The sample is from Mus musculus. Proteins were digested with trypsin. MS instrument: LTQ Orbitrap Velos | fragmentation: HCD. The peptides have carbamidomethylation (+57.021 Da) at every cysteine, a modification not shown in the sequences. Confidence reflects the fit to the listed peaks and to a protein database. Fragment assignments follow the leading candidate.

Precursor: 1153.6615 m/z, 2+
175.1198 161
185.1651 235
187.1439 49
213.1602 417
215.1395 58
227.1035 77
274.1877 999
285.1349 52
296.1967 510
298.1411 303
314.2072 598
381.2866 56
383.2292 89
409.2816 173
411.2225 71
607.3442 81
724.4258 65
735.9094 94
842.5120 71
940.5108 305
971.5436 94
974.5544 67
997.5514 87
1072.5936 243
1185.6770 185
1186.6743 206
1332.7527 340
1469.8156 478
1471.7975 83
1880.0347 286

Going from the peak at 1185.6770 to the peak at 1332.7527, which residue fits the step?
It works out to 147.0757, which fits phenylalanine (F) (residue mass 147.0684).

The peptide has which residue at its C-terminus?
R (arginine).

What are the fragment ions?
175.1198 -> y1 +R; 274.1877 -> y2 +V; 842.5120 -> y7; 971.5436 -> y8 +E; 1072.5936 -> y9 +T; 1185.6770 -> y10 +L; 1332.7527 -> y11 +F; 1469.8156 -> y12 +H; 1880.0347 -> y16; 940.5108 -> y16²⁺; 213.1602 -> b2 +LV; 314.2072 -> b3 +T; 724.4258 -> b7; 974.5544 -> b9 +IH; 296.1967 -> b3-H2O; 409.2816 -> b4-H2O; 185.1651 -> a2; 187.1439 -> TL-CO internal; 215.1395 -> TL internal; 227.1035 -> PE internal; 285.1349 -> HF internal; 298.1411 -> PEA internal; 411.2225 -> LPEA internal; 1186.6743 -> y10 M+1

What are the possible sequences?
LVTLPEAIHFLTEIQVLDVR
ID confidence: 99%

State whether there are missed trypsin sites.
No, none.

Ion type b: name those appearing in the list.
b2, b3, b7 and b9.